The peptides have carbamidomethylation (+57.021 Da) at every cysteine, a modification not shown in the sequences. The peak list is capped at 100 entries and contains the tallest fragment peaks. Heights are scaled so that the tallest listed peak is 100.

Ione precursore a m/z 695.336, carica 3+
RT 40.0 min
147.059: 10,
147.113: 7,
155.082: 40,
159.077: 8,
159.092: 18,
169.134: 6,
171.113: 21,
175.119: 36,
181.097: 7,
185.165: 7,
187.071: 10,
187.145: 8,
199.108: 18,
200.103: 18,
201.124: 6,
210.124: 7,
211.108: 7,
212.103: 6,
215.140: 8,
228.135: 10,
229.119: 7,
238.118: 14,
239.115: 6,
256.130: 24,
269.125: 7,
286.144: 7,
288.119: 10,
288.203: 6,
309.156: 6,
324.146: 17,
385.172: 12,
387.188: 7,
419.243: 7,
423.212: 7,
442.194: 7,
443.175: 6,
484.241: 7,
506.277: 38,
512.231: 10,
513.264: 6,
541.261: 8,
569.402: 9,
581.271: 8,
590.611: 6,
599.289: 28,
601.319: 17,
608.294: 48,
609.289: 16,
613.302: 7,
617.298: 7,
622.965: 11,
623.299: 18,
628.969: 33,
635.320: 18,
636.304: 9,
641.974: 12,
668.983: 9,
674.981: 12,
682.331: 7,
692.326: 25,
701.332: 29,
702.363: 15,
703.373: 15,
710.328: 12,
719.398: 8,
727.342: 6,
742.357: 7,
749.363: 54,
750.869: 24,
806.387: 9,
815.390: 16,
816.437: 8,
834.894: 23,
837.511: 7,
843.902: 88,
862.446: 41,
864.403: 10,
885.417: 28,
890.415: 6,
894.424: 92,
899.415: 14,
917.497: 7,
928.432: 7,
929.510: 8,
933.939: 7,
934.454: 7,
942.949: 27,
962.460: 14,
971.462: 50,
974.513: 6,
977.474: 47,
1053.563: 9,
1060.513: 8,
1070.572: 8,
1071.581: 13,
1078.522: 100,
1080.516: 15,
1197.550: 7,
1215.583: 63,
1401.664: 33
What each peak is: 155.082 internal-GP, 159.077 internal-TG, 159.092 Imm-W, 171.113 internal-PT-CO, 175.119 y1, 181.097 internal-PT-H2O, 187.071 internal-GE, 199.108 internal-PT, 200.103 b3, 201.124 internal-EV-CO, 210.124 y3²⁺, 211.108 internal-EV-H2O, 228.135 internal-IN, 229.119 internal-EV, 238.118 internal-GPT-H2O, 239.115 internal-HT, 256.130 internal-GPT, 288.119 internal-TGE, 288.203 y2, 309.156 y5-H2O²⁺, 324.146 internal-WH, 385.172 internal-PTGE, 387.188 internal-TGEV, 419.243 y3, 423.212 y7-NH3²⁺, 484.241 internal-PTGEV, 506.277 y4, 599.289 y10-H2O²⁺, 608.294 y10²⁺, 628.969 y16³⁺, 635.320 y5, 692.326 y11-H2O²⁺, 701.332 y11²⁺, 742.357 y12-NH3²⁺, 749.363 y6, 750.869 y12²⁺, 806.387 y13-H2O²⁺, 815.390 y13²⁺, 834.894 y14-H2O²⁺, 843.902 y14²⁺, 862.446 y7, 885.417 y15-H2O²⁺, 894.424 y15²⁺, 933.939 y16-H2O²⁺, 942.949 y16²⁺, 962.460 y17-H2O²⁺, 971.462 y17²⁺, 977.474 y8, 1060.513 y9-H2O, 1078.522 y9, 1215.583 y10, 1401.664 y11
Interpretation: AAGPTGEVWHTDINESMLR
Conf.: 99%
Modified residues: none | Molecular formula: C89H138N26O30S | Calculated monoisotopic mass: 2082.9793 Da | Share of listed intensity explained: 74% | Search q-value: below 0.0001 | Order not fixed by the main ion series: none

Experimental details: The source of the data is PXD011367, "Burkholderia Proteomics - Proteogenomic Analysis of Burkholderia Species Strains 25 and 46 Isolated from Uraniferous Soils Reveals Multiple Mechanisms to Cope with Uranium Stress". Species: Burkholderia sp. H5.7(2011). Sample details: strain: SRS-46; genome: SAMN08567954; material: cells; treatment: untreated (no uranium); dose: 0 µM uranium; time: 1 day; medium: 4 M medium with 0.04% yeast extract. Proteins were cut into peptides with trypsin. Spectra were acquired on Q Exactive.